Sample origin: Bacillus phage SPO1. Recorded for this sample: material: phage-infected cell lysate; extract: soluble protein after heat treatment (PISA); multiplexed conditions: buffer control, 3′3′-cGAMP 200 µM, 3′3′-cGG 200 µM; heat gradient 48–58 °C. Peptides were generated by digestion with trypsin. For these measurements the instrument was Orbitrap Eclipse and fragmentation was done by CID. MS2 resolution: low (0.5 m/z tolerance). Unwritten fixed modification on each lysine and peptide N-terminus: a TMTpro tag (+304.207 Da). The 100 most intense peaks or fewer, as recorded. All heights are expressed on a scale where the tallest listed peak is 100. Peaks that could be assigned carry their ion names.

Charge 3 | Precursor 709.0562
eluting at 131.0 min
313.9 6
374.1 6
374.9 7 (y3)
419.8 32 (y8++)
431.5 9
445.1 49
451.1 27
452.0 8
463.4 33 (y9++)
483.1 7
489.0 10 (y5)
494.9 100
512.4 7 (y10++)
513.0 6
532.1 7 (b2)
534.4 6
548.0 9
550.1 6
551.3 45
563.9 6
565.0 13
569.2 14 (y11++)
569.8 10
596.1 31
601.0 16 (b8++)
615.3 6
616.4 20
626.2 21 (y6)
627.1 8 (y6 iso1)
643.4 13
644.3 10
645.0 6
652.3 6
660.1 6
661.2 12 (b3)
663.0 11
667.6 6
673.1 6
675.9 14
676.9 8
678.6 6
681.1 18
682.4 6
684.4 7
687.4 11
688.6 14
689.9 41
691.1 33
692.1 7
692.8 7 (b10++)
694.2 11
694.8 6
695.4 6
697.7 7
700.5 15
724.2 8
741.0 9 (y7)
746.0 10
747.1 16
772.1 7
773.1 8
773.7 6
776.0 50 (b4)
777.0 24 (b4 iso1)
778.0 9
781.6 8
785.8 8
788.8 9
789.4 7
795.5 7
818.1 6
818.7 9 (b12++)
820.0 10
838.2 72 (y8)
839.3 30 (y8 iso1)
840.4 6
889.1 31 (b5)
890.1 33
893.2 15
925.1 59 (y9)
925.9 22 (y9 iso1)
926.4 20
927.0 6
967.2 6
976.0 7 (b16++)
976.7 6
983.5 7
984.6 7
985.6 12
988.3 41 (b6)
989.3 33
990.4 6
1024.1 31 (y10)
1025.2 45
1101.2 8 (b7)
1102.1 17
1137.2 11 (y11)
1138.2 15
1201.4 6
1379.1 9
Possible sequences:
1) NLEDIVIVSPDHGGVTR (prob. 99%)
Modifications: only the fixed ones | Precursor error: -1.5 ppm | Explained intensity: 36% | Precursor neutral mass: 2124.147 Da | Order taken from the database: N1-L2, V15-T16